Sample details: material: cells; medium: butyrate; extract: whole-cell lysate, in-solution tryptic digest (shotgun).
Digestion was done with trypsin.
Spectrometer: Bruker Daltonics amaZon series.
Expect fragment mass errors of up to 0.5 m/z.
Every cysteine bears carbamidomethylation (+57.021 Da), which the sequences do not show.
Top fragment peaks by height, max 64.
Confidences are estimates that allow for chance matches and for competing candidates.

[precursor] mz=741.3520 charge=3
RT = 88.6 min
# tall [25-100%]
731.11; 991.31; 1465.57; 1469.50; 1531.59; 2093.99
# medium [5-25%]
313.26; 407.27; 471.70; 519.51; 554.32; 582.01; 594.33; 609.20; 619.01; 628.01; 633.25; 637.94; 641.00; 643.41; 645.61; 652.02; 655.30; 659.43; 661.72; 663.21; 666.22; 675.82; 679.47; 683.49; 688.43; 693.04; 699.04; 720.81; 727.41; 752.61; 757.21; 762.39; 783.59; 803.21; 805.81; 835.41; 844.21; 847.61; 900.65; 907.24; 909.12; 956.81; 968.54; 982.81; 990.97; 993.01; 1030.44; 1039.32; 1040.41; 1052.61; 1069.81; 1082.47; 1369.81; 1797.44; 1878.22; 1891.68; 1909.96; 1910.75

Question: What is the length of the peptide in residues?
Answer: Its length is 18 residues.

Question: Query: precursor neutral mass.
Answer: From (m/z − 1.00728) × 3 we get 2221.034 Da.

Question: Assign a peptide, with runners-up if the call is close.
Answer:
  KIAPNADEWDNNHYFPYK: near certain

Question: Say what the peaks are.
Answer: [(407.27, "y3+"), (554.32, "y4+"), (968.54, "y7+"), (1082.47, "y8+"), (757.21, "y11++"), (907.24, "y14++"), (1909.96, "y15+"), (991.31, "y16++"), (2093.99, "y17+"), (699.04, "y17+++"), (313.26, "b3+"), (628.01, "b11++"), (956.81, "b16++"), (683.49, "y10-H2O++"), (619.01, "b11-H2O++"), (675.82, "b12-H2O++")]

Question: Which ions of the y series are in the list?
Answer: y3, y4, y7, y8, y11, y14, y15, y16 and y17.

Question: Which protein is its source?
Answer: Acyl-CoA dehydrogenase (acdA1, A0A975GL43), residues 23 to 40.

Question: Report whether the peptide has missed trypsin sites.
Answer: Count: 1. Location: after K1.

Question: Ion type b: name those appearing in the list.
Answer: b3, b11 and b16.